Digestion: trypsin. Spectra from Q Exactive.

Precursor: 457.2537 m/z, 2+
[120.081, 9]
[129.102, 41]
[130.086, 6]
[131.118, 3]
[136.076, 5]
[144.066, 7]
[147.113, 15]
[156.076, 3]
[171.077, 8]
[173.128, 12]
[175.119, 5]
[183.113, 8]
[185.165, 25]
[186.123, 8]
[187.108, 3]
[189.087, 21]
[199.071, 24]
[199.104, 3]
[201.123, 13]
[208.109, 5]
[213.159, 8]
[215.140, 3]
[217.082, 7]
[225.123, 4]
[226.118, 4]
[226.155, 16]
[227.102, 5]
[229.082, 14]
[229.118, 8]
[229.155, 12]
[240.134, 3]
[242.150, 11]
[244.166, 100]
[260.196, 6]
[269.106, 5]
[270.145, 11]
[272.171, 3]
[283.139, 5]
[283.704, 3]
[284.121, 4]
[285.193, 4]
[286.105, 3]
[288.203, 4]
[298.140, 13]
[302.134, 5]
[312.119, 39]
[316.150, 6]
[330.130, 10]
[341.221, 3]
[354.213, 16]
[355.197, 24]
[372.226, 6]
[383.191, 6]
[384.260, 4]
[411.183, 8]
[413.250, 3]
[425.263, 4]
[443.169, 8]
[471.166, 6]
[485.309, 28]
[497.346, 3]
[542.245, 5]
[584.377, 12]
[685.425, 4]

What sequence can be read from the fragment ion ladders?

The precursor sits at m/z 457.2537 with charge 2+, so the neutral mass is 912.493 Da.

y series | from C-terminus | start H2O + H+ (19.018):
y1 147.113: +128.095 = K
y2 244.166: +97.053 = P
y3 372.226: +128.060 = Q
y4 485.309: +113.083 = L/I
y5 584.377: +99.068 = V
y6 685.425: +101.048 = T
From the end of the y ladder to the whole peptide (MH+): 228.08 = a gap (could be M + P, or N + N, in either order)

b ladder from the N-terminus, baseline proton = 1.007:
b2 229.082: +228.075 = a gap (could be M + P, or N + N, in either order)
b3 330.130: +101.048 = T

The steps fix <228.075>TVLQPK, where a mass stands for residues that they leave open. L stands for leucine or isoleucine, which have the same mass.

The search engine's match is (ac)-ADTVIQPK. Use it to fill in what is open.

(ac)-AD weighs 228.075, for the gap of 228.075.
Whole peptide: calculated 912.492 Da, measured 912.493.

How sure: 0.99
Peak annotations: y1-H2O (129.102); y1-NH3 (130.086); y1 (147.113); y2-H2O (226.155); b2 (229.082); y2 (244.166); int DTV-H2O (298.140); a3 (302.134); b3-H2O (312.119); int DTV (316.150); b3 (330.130); int VIQ (341.221); y3-H2O (354.213); y3-NH3 (355.197); y3 (372.226); b4-H2O (411.183); y4 (485.309); y5 (584.377); y6 (685.425)